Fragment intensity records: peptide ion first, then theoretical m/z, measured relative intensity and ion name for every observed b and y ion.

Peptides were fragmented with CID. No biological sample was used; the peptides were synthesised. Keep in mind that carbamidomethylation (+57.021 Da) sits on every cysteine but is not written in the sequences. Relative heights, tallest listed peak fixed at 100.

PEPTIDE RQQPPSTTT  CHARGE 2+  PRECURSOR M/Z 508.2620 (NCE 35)
1) 221.113 = 13 y2
2) 285.167 = 3 b2
3) 304.169 = 5 b5^2
4) 322.161 = 7 y3
5) 413.226 = 100 b3
6) 448.733 = 87 b8^2
7) 603.298 = 92 y6
8) 694.363 = 10 b6
9) 795.411 = 20 b7
10) 896.458 = 10 b8

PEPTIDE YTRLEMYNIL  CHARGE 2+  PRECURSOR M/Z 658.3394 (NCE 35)
1) 245.186 = 3 y2
2) 359.229 = 2 y3
3) 421.219 = 2 b3
4) 522.292 = 7 y4
5) 534.303 = 2 b4
6) 536.250 = 24 b8^2
7) 592.792 = 100 b9^2
8) 663.346 = 3 b5
9) 794.387 = 6 b6
10) 957.450 = 7 b7
11) 1071.493 = 12 b8
12) 1184.577 = 2 b9

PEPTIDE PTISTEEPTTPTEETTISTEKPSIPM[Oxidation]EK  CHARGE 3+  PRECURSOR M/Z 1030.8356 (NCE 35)
1) 520.244 = 7 y4
2) 629.314 = 4 b6
3) 631.818 = 1 y11^2
4) 758.357 = 11 b7
5) 817.412 = 8 y7
6) 853.930 = 1 y15^2
7) 855.409 = 1 b8
8) 945.507 = 3 y8
9) 956.457 = 2 b9
10) 968.975 = 2 y17^2
11) 1017.501 = 12 y18^2
12) 1057.505 = 3 b10
13) 1068.025 = 5 y19^2
14) 1074.550 = 1 y9
15) 1118.549 = 4 y20^2
16) 1167.075 = 100 y21^2
17) 1175.598 = 1 y10
18) 1231.596 = 29 y22^2
19) 1255.605 = 1 b12
20) 1262.630 = 4 y11
21) 1286.132 = 1 b24^2
22) 1296.118 = 20 y23^2
23) 1346.641 = 16 y24^2
24) 1390.157 = 19 y25^2
25) 1446.700 = 5 y26^2
26) 1472.697 = 1 b27^2

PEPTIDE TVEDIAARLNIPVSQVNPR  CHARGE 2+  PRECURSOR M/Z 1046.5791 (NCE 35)
1) 485.283 = 1 y4
2) 558.277 = 2 b5
3) 613.342 = 2 y5
4) 629.314 = 2 b6
5) 696.907 = 2 y12^2
6) 700.374 = 4 y6
7) 732.426 = 3 y13^2
8) 767.944 = 4 y14^2
9) 799.442 = 2 y7
10) 804.441 = 1 b15^2
11) 824.486 = 100 y15^2
12) 853.975 = 1 b16^2
13) 856.452 = 6 b8
14) 882.000 = 26 y16^2
15) 896.495 = 30 y8
16) 910.997 = 1 b17^2
17) 946.521 = 2 y17^2
18) 969.536 = 2 b9
19) 996.055 = 3 y18^2
20) 1009.579 = 9 y9
21) 1083.579 = 5 b10
22) 1123.622 = 8 y10
23) 1196.663 = 13 b11
24) 1236.706 = 13 y11
25) 1392.807 = 4 y12
26) 1463.844 = 1 y13
27) 1479.817 = 1 b14
28) 1607.875 = 2 b15
29) 1706.944 = 3 b16
30) 1820.986 = 7 b17
31) 1918.039 = 2 b18